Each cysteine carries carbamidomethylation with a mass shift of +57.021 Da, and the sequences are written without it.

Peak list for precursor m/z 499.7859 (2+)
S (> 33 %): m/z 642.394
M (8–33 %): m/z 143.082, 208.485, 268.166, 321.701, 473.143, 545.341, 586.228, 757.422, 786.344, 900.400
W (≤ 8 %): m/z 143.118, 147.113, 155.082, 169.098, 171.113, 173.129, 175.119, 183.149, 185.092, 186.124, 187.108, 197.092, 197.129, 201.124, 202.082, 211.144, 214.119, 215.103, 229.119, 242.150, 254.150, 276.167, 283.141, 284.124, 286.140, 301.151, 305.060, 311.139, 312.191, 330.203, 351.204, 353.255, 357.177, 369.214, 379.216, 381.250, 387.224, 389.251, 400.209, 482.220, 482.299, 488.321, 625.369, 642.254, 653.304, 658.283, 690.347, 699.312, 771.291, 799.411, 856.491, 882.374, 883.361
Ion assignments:
y1	175.119
y2	276.167
y3	389.251
y4	488.321
y5	545.341
y6	642.394
y6(2+)	321.701
y7	757.422
y7(2+)	379.216
y8	856.491
b2	143.082
b3	242.150
b4	357.177
y6-NH3	625.369
int. AV-CO	143.118
int. PG	155.082
int. AV	171.113
int. VD-CO	187.108
int. VD	215.103
int. PGV	254.150
int. AVD	286.140
Hits:
  AAVDPGVLTR | 99%
Modified residues: none; Molecular formula: C43H75N13O14; Calculated monoisotopic mass: 997.5556 Da; Precursor error: +1.6 ppm; Bond coverage: 8 of 9; Neutral mass: 997.557 Da

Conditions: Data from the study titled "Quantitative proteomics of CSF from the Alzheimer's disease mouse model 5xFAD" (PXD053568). This one is from Mus musculus. Sample details: material: cerebrospinal fluid. Proteolysis: trypsin. Spectra were acquired by HCD fragmentation; the instrument was Q Exactive HF.